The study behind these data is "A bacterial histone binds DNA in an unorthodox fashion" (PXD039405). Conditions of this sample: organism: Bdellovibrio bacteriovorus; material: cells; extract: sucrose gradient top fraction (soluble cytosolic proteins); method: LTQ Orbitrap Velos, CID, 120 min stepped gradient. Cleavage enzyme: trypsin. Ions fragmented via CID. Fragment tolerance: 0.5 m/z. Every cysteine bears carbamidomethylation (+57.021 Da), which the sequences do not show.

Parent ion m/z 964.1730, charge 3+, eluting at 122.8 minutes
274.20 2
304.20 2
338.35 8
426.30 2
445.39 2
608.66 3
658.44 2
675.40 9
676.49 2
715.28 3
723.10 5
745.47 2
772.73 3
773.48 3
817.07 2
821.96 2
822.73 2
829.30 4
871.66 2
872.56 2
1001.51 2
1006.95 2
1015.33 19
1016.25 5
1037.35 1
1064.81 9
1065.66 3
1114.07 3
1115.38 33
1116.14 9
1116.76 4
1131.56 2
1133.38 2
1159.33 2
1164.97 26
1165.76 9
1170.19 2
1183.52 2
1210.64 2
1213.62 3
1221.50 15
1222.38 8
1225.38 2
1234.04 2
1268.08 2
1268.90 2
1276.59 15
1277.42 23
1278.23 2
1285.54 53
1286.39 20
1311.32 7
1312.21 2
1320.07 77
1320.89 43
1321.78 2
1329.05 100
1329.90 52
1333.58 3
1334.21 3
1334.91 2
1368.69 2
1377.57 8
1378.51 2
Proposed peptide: HPSQIVTVDQEVEVVVLEVDTENRR
ID confidence: very strong, 99%
Elemental formula: C123H204N36O44
Mass error: +4.8 ppm
Explained intensity: 49%
Bond coverage: 12 of 24
Residues the ladder does not order: D9-E11, V14-D20, T21-R25
Peak assignments: y5 (675.40); y5^2 (338.35); y12^2 (715.28); y14^2 (829.30); y17^2 (1015.33); y18^2 (1064.81); y19^2 (1115.38); y20^2 (1164.97); y21^2 (1221.50); y22^2 (1285.54); y23^2 (1329.05); y24^2 (1377.57); b12 (1333.58); y10-NH3 (1213.62); b13-H2O^2 (723.10); b15-H2O^2 (821.96); y22-H2O^2 or y22-NH3^2 (1276.59); y5+i (676.49)